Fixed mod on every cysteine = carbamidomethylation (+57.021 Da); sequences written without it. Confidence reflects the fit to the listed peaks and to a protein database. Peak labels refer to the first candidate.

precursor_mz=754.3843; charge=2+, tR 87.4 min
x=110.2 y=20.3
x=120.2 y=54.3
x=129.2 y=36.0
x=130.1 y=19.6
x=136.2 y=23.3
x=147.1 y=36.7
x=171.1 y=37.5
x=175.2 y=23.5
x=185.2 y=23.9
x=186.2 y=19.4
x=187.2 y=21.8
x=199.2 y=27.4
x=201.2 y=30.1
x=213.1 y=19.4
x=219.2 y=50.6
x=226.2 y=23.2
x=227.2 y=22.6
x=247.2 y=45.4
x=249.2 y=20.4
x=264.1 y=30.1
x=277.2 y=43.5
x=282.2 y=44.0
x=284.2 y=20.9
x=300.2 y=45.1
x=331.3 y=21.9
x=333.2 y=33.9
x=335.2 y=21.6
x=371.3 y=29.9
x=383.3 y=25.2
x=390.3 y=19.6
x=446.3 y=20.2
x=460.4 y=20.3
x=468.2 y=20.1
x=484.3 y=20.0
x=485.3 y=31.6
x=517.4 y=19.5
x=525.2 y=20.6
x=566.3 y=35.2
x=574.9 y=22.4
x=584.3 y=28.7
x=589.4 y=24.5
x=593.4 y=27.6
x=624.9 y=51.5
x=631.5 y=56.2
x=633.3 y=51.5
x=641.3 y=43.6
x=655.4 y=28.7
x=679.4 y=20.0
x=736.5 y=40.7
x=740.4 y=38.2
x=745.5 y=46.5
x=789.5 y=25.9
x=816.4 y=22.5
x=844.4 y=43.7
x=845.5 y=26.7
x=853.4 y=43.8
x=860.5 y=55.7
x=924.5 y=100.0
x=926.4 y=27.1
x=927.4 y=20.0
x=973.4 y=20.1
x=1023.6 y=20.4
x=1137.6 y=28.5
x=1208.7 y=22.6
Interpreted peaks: 175.2 -> y1, 333.2 -> y3, 446.3 -> y4, 593.4 -> y5, 740.4 -> y6, 853.4 -> y7, 924.5 -> y8, 1023.6 -> y9, 1137.6 -> y10, 1208.7 -> y11, 300.2 -> b2, 371.3 -> b3, 485.3 -> b4, 584.3 -> b5, 655.4 -> b6, 282.2 -> b2-18, 468.2 -> b4-17, 566.3 -> b5-18, 745.5 -> prec-18(2+), 120.2 -> F immonium
Proposed peptide: [Acetyl]-EQANVALM[Oxidation]FLTGR, probability 0.80 / another sequence or form, probability 0.20
Neutral mass: 1506.754 Da

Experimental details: Protein cleavage by trypsin. Tandem mass spectra were obtained on Orbitrap Fusion Lumos. Fragment masses are of low resolution, good to about 0.5 m/z.